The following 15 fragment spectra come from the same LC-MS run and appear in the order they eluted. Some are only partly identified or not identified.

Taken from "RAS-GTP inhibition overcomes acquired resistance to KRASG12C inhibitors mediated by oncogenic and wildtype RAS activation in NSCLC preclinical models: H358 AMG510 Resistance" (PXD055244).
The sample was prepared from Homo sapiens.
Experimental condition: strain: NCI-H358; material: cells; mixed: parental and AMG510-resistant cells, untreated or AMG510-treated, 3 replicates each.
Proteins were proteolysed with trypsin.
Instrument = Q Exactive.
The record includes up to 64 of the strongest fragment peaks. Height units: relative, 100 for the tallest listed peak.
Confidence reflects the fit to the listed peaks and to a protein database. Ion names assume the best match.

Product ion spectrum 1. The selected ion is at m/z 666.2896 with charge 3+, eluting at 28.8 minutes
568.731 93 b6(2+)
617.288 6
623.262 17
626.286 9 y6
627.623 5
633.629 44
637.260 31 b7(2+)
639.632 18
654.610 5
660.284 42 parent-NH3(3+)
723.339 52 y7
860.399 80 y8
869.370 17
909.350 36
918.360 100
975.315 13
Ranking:
#1 (tmtpro)-DRDY(ph)SDHPSGGSYR with an M+1 precursor | low

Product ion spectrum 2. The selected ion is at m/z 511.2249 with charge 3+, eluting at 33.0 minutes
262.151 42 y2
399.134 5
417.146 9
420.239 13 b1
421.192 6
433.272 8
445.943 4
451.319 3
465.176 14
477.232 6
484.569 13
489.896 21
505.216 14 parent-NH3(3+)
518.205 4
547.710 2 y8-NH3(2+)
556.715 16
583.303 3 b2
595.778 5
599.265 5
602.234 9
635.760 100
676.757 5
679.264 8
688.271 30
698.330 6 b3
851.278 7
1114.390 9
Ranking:
#1 (tmtpro)-DYDRGY(ph)DSR with an M+1 precursor | low

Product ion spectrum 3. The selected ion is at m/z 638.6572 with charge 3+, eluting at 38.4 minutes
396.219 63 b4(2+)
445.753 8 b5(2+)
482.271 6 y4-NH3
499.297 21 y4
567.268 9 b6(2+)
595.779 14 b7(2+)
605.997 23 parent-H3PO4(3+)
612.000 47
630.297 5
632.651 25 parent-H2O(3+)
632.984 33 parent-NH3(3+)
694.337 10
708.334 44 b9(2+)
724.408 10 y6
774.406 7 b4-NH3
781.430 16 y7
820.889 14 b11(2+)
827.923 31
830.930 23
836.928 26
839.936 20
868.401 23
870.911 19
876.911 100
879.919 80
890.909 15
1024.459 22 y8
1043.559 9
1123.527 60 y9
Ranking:
#1 (tmtpro)-SRQDVY(ph)GPQPQVR | high
Explained intensity: 48% | From protein: Catenin delta-1 (CTNND1, O60716) | Order not fixed by the main ion series: S1-D4, P8-Q9, P10-Q11, V12-R13

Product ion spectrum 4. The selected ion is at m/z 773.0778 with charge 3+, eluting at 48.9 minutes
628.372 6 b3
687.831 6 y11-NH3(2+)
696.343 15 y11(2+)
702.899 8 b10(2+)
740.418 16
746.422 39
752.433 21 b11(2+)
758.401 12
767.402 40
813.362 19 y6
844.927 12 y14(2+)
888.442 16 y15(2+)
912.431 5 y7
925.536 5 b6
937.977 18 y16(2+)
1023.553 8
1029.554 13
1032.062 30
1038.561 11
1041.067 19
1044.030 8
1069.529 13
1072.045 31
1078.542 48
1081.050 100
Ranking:
#1 (tmtpro)-HVSPVTPPREVPIY(ph)ANR with an M+1 precursor | fairly high
Explained intensity: 25% | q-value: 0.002 | From protein: Disintegrin and metalloproteinase domain-containing protein 9 (ADAM9, Q13443) | Order not fixed by the main ion series: P4-T6, P7-E10, P12-R17

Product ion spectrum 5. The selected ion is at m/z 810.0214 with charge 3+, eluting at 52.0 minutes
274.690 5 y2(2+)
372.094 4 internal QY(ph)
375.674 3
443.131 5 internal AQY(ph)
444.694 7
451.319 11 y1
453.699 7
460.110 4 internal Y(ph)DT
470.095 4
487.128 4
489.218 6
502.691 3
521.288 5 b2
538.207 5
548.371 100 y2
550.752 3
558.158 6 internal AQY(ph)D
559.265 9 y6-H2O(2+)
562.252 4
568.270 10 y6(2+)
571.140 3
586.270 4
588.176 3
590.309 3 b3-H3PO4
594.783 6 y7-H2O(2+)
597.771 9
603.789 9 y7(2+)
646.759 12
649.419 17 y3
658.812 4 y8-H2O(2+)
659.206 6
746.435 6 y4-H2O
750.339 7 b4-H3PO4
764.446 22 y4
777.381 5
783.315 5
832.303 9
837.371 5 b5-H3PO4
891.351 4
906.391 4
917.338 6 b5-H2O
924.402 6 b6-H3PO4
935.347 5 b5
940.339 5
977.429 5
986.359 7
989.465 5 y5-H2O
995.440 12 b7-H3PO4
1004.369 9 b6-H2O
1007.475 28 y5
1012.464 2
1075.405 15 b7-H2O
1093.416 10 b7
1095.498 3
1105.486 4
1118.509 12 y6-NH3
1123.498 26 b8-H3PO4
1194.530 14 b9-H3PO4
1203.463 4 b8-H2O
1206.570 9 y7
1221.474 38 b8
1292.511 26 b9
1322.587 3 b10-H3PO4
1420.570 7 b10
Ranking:
#1 (tmtpro)-TDS(ph)C(cam)SSAQAQY(ph)DTPK(tmtpro) with an M+1 precursor | fairly high
#2 (tmtpro)-T(ph)DSC(cam)SSAQAQY(ph)DTPK(tmtpro) with an M+1 precursor | very low
The doubt is over which residue is modified.
Explained intensity: 78% | From protein: Discoidin, CUB and LCCL domain-containing protein 2 (DCBLD2, Q96PD2) | Order not fixed by the main ion series: T1-D2, S3-S5, S6-A7

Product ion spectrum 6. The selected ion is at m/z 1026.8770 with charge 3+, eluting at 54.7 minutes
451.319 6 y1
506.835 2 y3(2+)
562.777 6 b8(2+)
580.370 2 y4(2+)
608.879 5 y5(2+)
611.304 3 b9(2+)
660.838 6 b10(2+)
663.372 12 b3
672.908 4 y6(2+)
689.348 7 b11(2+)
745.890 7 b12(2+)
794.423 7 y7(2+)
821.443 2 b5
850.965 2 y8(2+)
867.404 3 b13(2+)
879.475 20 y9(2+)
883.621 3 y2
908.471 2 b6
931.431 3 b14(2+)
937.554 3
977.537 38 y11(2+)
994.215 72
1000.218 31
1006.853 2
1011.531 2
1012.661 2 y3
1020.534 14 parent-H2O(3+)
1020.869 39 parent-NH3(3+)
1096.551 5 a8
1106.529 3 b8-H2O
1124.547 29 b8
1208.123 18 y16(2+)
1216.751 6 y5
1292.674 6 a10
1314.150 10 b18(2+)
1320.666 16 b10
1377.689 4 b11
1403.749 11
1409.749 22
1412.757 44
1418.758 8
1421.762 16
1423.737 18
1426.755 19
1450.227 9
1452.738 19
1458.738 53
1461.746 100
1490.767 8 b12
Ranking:
#1 (tmtpro)-RSDSASSEPVGIY(ph)QGFEK(tmtpro)K(tmtpro) with an M+1 precursor | high
Explained intensity: 41% | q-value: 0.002 | From protein: Protein kinase C delta type (PRKCD, Q05655) | Order not fixed by the main ion series: R1-D3, S4-A5, S7-E8

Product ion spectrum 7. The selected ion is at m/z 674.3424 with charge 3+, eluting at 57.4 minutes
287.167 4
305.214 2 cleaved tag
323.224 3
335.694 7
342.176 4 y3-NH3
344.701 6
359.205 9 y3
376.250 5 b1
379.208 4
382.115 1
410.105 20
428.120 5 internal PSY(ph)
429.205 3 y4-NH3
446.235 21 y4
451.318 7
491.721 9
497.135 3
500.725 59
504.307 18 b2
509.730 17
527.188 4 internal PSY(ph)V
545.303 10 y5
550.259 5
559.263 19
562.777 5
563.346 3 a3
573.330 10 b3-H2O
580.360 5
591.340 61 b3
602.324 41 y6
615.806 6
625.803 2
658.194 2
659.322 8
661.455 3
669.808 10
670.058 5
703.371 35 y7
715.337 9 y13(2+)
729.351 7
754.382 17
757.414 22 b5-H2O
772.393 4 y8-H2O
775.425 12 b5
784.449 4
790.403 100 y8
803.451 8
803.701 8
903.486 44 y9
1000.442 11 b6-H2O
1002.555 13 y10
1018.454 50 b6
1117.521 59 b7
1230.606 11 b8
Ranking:
#1 (tmtpro)-AQSPSY(ph)VISTGVSPSR with an M+1 precursor | high
Explained intensity: 69% | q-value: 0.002 | From protein: Plakophilin-4 (PKP4, Q99569) | Order not fixed by the main ion series: P4-S5, P14-R16

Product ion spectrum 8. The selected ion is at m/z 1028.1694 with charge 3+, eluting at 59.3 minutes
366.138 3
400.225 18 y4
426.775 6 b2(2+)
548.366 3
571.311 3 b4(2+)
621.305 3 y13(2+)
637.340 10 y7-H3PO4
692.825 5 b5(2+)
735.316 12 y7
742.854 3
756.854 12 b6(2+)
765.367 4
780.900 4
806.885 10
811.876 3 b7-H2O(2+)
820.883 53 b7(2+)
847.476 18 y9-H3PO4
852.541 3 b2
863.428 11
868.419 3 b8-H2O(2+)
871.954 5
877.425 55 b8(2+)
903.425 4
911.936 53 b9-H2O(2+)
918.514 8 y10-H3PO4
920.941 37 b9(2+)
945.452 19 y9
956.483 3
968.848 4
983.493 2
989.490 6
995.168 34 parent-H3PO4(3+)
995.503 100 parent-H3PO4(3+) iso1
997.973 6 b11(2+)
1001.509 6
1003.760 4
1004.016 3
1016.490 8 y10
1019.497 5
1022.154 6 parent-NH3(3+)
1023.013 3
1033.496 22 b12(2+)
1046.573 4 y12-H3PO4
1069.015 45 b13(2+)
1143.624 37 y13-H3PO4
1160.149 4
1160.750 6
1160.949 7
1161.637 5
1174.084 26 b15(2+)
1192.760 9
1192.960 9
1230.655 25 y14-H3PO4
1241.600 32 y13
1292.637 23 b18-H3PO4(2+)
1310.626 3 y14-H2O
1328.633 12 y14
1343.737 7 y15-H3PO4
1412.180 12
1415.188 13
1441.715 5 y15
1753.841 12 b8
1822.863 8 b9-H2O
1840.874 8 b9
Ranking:
#1 (tmtpro)-K(tmtpro)DC(cam)EY(ph)QQISPGAAPLPAS(ph)PGAR with an M+1 precursor | high
Explained intensity: 84% | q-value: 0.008 | From protein: Palmitoyltransferase ZDHHC18 (ZDHHC18, Q9NUE0) | Order not fixed by the main ion series: K1-D2, C3-E4, P10-G11, P14-L15, P16-S18, P19-R22

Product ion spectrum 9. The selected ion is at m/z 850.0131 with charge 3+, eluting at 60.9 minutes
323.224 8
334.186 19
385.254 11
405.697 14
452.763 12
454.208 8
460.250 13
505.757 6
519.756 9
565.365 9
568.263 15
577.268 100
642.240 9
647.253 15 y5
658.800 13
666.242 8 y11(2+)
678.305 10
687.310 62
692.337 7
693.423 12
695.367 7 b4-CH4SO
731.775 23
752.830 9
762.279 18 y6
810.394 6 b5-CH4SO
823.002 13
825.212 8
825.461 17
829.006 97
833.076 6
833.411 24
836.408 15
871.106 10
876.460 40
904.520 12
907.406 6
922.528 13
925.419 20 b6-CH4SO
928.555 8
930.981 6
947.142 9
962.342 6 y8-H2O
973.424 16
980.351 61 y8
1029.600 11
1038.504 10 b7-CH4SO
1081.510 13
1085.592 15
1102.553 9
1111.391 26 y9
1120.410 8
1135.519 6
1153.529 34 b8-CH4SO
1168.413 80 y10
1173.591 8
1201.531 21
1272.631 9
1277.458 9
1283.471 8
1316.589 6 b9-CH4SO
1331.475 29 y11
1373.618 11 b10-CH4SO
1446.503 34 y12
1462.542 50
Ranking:
#1 (tmtpro)-SM(ox)GYDDLDYGMMSDY(ph)GTAR | medium

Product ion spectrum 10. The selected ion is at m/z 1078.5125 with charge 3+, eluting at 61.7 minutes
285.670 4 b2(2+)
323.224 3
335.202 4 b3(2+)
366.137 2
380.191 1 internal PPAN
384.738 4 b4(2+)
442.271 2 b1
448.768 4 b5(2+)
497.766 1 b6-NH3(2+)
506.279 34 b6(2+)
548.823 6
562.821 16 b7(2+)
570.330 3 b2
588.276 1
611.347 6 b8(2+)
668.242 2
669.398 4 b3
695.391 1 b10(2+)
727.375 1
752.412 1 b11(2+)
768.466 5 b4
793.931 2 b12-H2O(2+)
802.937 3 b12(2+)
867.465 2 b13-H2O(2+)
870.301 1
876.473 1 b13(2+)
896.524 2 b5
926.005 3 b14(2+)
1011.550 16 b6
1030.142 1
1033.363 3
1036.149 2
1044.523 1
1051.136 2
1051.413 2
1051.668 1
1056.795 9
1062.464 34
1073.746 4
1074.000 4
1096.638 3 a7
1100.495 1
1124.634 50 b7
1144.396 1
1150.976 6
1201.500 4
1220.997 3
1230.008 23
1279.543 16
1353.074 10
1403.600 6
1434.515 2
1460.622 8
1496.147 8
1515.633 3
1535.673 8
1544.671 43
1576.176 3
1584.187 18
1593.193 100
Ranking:
#1 (tmtpro)-HQVVQDLPPANTFVGTGDTTSTGSEQY(ph) | medium

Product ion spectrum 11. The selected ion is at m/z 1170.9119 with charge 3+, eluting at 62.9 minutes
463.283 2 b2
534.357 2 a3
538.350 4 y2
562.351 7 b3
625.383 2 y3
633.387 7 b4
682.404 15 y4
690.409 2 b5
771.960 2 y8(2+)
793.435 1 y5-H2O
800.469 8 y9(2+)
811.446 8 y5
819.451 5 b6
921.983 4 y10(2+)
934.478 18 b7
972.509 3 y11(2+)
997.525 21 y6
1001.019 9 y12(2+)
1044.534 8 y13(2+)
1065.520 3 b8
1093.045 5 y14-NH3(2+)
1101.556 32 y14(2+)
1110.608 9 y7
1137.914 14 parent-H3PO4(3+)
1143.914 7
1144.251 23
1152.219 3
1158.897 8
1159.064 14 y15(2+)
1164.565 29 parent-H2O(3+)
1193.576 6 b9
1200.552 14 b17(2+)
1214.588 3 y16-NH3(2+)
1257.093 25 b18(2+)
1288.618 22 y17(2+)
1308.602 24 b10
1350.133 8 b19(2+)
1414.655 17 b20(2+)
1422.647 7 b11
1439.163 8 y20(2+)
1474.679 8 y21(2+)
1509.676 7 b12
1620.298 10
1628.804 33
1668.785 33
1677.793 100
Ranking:
#1 (tmtpro)-TGVAGEDMQDNSGTY(ph)GK(tmtpro)IWEGSSK(tmtpro) with an M+1 precursor | high
Explained intensity: 64% | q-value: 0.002 | From protein: Protein kinase C delta type (PRKCD, Q05655) | Order not fixed by the main ion series: T1-G2, S23-K24

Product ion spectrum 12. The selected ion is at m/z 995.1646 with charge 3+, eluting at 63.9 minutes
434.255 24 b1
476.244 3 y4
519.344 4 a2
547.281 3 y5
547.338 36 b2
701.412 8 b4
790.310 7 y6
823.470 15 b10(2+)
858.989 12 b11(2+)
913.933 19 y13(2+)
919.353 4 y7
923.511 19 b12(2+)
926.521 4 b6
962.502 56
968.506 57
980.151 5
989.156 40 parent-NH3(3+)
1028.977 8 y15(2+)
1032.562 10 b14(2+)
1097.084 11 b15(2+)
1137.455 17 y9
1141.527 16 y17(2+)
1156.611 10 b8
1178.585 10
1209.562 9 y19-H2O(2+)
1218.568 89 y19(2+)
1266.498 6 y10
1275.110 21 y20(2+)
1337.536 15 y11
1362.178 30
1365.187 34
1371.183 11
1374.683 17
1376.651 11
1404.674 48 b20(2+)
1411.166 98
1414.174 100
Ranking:
#1 (tmtpro)-ELPGPQTEGK(tmtpro)AEFAEY(ph)ASVDR with an M+1 precursor | high
Explained intensity: 52% | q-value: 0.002 | From protein: Phosphoprotein associated with glycosphingolipid-enriched microdomains 1 (PAG1, Q9NWQ8) | Order not fixed by the main ion series: P3-G4, P5-Q6, T7-E8, G9-K10, F13-A14, S18-D20

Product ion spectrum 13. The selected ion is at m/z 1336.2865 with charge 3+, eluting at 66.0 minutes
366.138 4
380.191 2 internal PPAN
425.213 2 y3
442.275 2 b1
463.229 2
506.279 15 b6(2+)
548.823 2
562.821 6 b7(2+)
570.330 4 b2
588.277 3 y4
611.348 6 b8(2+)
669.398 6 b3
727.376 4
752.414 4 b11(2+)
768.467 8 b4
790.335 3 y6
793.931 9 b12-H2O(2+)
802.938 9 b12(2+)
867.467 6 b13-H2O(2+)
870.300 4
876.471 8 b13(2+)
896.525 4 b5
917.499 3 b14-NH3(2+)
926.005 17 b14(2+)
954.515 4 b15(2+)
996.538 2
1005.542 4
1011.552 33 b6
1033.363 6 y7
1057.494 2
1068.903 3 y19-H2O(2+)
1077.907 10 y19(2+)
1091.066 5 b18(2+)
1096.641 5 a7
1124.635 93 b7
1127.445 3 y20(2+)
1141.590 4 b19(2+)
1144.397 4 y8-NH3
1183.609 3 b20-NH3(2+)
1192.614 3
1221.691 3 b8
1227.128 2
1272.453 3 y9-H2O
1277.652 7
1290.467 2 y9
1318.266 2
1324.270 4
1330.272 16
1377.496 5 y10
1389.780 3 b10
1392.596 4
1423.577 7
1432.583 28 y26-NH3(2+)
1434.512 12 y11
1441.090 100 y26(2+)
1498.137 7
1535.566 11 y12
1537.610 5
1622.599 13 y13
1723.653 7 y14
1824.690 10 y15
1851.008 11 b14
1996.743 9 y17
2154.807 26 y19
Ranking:
#1 (tmtpro)-HQVVQDLPPANTFVGTGDTTSTGSEQY(ph)SDYSYR with an M+2 precursor | fairly high
#2 (tmtpro)-HQVVQDLPPANTFVGTGDTTSTGSEQYSDY(ph)SYR with an M+2 precursor | very low
The doubt is over which residue is modified.
Explained intensity: 87% | From protein: Protocadherin-1 (PCDH1, Q08174) | Order not fixed by the main ion series: P9-A10, G17-D18, E25-Q26, S28-D29, S31-R33

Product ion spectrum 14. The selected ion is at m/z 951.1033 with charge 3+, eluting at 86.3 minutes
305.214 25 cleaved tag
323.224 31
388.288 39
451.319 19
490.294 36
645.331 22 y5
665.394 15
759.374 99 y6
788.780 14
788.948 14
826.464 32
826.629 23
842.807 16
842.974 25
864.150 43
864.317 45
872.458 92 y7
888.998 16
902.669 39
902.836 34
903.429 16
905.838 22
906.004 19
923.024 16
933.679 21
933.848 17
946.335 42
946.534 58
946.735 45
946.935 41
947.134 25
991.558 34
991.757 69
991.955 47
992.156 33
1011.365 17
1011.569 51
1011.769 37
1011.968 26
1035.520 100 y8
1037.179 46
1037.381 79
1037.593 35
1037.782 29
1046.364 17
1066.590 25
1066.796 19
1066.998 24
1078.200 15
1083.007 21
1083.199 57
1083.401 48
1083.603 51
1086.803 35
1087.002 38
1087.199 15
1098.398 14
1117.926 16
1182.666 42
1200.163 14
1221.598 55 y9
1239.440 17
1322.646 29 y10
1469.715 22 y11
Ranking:
#1 (tmtpro)-VS(ph)QDDPEVQFTWYINNEQVR | fairly high
Explained intensity: 20% | Order not fixed by the main ion series: V1-Q9, N16-R20

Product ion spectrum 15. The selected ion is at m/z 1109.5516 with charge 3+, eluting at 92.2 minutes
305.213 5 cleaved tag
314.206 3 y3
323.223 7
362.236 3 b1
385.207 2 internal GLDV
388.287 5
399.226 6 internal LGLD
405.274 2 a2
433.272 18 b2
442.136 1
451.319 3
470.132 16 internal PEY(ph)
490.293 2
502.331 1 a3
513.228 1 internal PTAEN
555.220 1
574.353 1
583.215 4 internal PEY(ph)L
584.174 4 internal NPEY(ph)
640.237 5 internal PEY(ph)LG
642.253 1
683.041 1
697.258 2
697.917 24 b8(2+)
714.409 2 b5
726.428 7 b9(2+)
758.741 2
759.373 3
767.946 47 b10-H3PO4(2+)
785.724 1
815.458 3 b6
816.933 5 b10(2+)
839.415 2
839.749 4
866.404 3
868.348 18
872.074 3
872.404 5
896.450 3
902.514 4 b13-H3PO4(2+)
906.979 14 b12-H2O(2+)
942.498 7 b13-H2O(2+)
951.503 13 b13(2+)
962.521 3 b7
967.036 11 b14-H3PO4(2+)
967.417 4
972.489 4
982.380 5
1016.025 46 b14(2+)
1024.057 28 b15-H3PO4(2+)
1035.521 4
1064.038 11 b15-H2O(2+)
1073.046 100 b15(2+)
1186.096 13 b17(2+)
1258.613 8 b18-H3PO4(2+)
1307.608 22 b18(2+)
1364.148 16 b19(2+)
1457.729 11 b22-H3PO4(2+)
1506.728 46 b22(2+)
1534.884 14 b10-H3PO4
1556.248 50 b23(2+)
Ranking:
#1 (tmtpro)-GAPPSTFK(tmtpro)GT(ph)PTAENPEY(ph)LGLDVPV with an M+1 precursor | high
Explained intensity: 87% | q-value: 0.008 | From protein: Receptor tyrosine-protein kinase erbB-2 (ERBB2, P04626) | Order not fixed by the main ion series: P3-S5, P11-A13, P16-E17, G20-D22, P24-V25